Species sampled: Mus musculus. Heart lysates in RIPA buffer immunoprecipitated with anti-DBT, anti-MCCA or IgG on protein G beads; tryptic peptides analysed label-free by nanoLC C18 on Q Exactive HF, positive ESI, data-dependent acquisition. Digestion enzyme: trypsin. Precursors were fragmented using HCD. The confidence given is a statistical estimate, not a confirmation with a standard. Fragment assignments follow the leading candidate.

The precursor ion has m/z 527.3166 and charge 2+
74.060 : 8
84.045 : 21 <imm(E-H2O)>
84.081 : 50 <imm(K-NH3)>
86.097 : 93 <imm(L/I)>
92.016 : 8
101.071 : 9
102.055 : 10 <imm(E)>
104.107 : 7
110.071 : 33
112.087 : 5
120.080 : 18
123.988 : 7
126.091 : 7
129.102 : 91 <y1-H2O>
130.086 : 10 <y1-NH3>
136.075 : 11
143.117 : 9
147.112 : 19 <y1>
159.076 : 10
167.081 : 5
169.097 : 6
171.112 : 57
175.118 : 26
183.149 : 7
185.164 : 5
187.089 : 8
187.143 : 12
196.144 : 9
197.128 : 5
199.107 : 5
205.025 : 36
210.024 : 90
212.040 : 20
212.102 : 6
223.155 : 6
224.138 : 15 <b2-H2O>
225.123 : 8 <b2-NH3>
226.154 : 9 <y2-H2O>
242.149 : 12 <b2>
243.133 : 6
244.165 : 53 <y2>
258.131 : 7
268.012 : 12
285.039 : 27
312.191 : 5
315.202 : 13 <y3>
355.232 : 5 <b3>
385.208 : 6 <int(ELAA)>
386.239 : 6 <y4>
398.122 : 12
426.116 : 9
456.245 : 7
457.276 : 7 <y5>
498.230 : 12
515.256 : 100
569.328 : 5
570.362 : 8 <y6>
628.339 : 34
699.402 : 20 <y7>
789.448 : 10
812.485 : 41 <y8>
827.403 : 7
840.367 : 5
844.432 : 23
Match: [Acetyl]-AKLELAAAPK
Conf.: 65%
Other possibilities: AK[Acetyl]LELAAAPK - 25%
Localization is not certain.
Source protein: Titin (Ttn, A2ASS6)
Observed mass: 1052.619 Da